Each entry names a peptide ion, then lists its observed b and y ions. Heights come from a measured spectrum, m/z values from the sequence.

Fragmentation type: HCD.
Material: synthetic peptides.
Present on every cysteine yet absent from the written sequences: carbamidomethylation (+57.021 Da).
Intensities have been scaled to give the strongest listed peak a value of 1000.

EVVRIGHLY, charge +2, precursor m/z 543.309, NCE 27
182.0812 : 95 (y1)
229.1183 : 68 (b2)
295.1652 : 289 (y2)
328.1867 : 7 (b3)
379.7190 : 7 (y6(2+))
396.2298 : 1000 (b7(2+))
429.2532 : 47 (y7(2+))
432.2242 : 53 (y3)
452.7718 : 702 (b8(2+))
478.7874 : 53 (y8(2+))
484.2878 : 61 (b4)
489.2456 : 59 (y4)
597.3719 : 52 (b5)
602.3297 : 43 (y5)
654.3933 : 147 (b6)
758.4308 : 79 (y6)
791.4523 : 891 (b7)
857.4992 : 196 (y7)
904.5363 : 36 (b8)
956.5676 : 8 (y8)

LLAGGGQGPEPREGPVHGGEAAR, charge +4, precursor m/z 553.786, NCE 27
175.1190 : 4 (y1)
227.1754 : 201 (b2)
298.2125 : 25 (b3)
317.1932 : 4 (y3)
349.1725 : 43 (y7(2+))
355.2340 : 5 (b4)
444.8971 : 10 (y13(3+))
446.2358 : 1 (y4)
447.2330 : 4 (y9(2+))
475.7438 : 30 (y10(2+))
503.2572 : 7 (y5)
520.2622 : 11 (y15(3+))
539.2693 : 36 (y16(3+))
540.2651 : 5 (y11(2+))
560.2787 : 52 (y6)
581.9556 : 15 (y17(3+))
597.3355 : 1 (b7)
600.9627 : 30 (y18(3+))
618.3156 : 2 (y12(2+))
619.9698 : 93 (y19(3+))
631.8280 : 3 (b13(2+))
638.9771 : 313 (y20(3+))
662.6561 : 1000 (y21(3+))
666.8420 : 60 (y13(2+))
697.3376 : 19 (y7)
700.3508 : 71 (y22(3+))
731.3633 : 2 (y14(2+))
779.8896 : 53 (y15(2+))
796.4060 : 2 (y8)
808.4004 : 94 (y16(2+))
872.4297 : 7 (y17(2+))
893.4588 : 1 (y9)
900.9404 : 3 (y18(2+))
929.4512 : 6 (y19(2+))
950.4802 : 2 (y10)
957.9619 : 10 (y20(2+))
993.4805 : 1 (y21(2+))

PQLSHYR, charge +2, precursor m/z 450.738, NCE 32
175.1190 : 223 (y1)
226.1186 : 516 (b2)
338.1823 : 100 (y2)
339.2027 : 55 (b3)
475.2412 : 106 (y3)
562.2732 : 454 (y4)
675.3573 : 1000 (y5)
803.4158 : 584 (y6)

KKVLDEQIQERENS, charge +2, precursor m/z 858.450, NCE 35
220.0928 : 30 (y2)
257.1972 : 631 (b2)
356.2656 : 661 (b3)
469.3497 : 380 (b4)
505.2365 : 373 (y4)
584.3766 : 426 (b5)
634.2791 : 254 (y5)
684.3857 : 107 (b11(2+))
713.4192 : 178 (b6)
748.9070 : 123 (b12(2+))
762.3376 : 542 (y6)
794.4023 : 642 (y13(2+))
805.9285 : 305 (b13(2+))
875.4218 : 473 (y7)
954.5618 : 175 (b8)
1003.4803 : 453 (y8)
1082.6205 : 76 (b9)
1132.5229 : 1000 (y9)
1247.5498 : 764 (y10)
1360.6339 : 895 (y11)
1459.7023 : 544 (y12)

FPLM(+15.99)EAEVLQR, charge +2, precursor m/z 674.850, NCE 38
175.1190 : 420 (y1)
245.1284 : 613 (b2)
303.1775 : 146 (y2)
358.2125 : 76 (b3)
416.2616 : 274 (y3)
496.2475 : 42 (y8(2+))
505.2479 : 65 (b4)
515.3300 : 458 (y4)
552.7896 : 35 (y9(2+))
601.3159 : 185 (y10(2+))
634.2905 : 12 (b5)
644.3726 : 426 (y5)
705.3276 : 12 (b6)
715.4097 : 845 (y6)
834.3702 : 28 (b7)
844.4523 : 1000 (y7)
933.4387 : 11 (b8)
991.4877 : 390 (y8)
1104.5718 : 192 (y9)
1201.6245 : 26 (y10)

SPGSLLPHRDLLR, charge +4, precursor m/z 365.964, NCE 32
175.1190 : 207 (y1)
185.0921 : 30 (b2)
242.1135 : 113 (b3)
270.4962 : 8 (y6(3+))
288.2030 : 22 (y2)
302.8471 : 86 (y7(3+))
329.1456 : 31 (b4)
336.7112 : 36 (y5(2+))
401.2871 : 110 (y3)
405.2407 : 200 (y6(2+))
442.2296 : 26 (b5)
453.7670 : 1000 (y7(2+))
510.3091 : 162 (y8(2+))
516.3140 : 49 (y4)
566.8511 : 93 (y9(2+))
610.3671 : 37 (y10(2+))
638.8779 : 112 (y11(2+))

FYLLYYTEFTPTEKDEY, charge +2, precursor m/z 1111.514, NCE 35
182.0812 : 21 (y1)
311.1390 : 1000 (b2)
424.2231 : 489 (b3)
426.1507 : 3 (y3)
537.3071 : 65 (b4)
554.2457 : 147 (y4)
683.2883 : 61 (y5)
784.3359 : 22 (y6)
881.3887 : 306 (y7)
982.4364 : 72 (y8)
1093.5240 : 3 (b8)
1129.5048 : 29 (y9)
1258.5474 : 22 (y10)
1359.5951 : 46 (y11)
1522.6584 : 57 (y12)
1685.7217 : 43 (y13)
1798.8058 : 12 (y14)
1911.8899 : 8 (y15)
1911.9052 : 8 (b15)

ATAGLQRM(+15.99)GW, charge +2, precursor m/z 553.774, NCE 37
173.0921 : 795 (b2)
205.0972 : 506 (y1)
244.1292 : 34 (b3)
262.1186 : 186 (y2)
301.1506 : 252 (b4)
347.1605 : 50 (y5(2+))
403.7025 : 98 (y6(2+))
409.1540 : 55 (y3)
414.2347 : 50 (b5)
423.2185 : 12 (b8(2+))
432.2133 : 72 (y7(2+))
467.7318 : 31 (y8(2+))
565.2551 : 502 (y4)
693.3137 : 1000 (y5)
698.3944 : 127 (b7)
806.3978 : 278 (y6)
845.4298 : 47 (b8)
863.4193 : 913 (y7)
902.4512 : 66 (b9)
934.4564 : 602 (y8)
1035.5040 : 33 (y9)

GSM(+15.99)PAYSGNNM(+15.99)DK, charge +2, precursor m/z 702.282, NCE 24
145.0608 : 4 (b2)
147.1128 : 9 (y1)
262.1397 : 13 (y2)
292.0962 : 259 (b3)
389.1489 : 18 (b4)
391.1609 : 1 (y7(2+))
409.1751 : 11 (y3)
460.1860 : 84 (b5)
508.2111 : 2 (y9(2+))
523.2181 : 18 (y4)
556.7375 : 377 (y10(2+))
623.2494 : 100 (b6)
630.2552 : 262 (y11(2+))
637.2610 : 14 (y5)
673.7712 : 7 (y12(2+))
694.2825 : 113 (y6)
710.2814 : 22 (b7)
767.3029 : 4 (b8)
781.3145 : 296 (y7)
944.3778 : 212 (y8)
995.3887 : 3 (b10)
1015.4149 : 52 (y9)
1112.4677 : 1000 (y10)
1142.4241 : 3 (b11)
1257.4510 : 5 (b12)
1259.5031 : 2 (y11)